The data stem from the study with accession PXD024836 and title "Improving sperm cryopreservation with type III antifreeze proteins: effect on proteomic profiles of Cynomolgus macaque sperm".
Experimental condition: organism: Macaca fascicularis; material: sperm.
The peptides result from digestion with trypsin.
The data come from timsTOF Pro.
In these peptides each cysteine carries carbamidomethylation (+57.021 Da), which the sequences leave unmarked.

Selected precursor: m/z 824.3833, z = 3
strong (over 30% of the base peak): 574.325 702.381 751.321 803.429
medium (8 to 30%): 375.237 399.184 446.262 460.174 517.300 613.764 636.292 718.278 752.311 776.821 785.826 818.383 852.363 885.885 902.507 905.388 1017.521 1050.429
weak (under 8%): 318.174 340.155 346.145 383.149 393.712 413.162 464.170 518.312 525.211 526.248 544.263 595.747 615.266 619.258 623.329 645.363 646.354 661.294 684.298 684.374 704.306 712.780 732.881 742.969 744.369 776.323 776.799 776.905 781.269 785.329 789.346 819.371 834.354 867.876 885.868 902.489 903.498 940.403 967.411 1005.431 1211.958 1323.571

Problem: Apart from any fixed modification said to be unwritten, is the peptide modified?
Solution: No, none.

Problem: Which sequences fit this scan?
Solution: YGTSNLDTSEGTLDDVTGAGAASLR
Probability correct: 99%

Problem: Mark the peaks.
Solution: 803.429 -> y9; 574.325 -> y6; 702.381 -> y8; 751.321 -> b7; 636.292 -> b6; 852.363 -> b8; 517.300 -> y5; 446.262 -> y4; 1050.429 -> b10-H2O; 375.237 -> y3; 818.383 -> prec-H2O^3; 1017.521 -> y11; 902.507 -> y10; 619.258 -> b6-NH3; 834.354 -> b8-H2O; 645.363 -> y7; 393.712 -> y9-NH3^2; 623.329 -> y13^2; 684.374 -> y8-H2O

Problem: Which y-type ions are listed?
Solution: y3, y4, y5, y6, y7, y8, y9, y10, y11 and y13.

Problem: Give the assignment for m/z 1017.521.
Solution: Peak at m/z 1017.521, assigned y11: the last 11 residues (DVTGAGAASLR), charge 1+.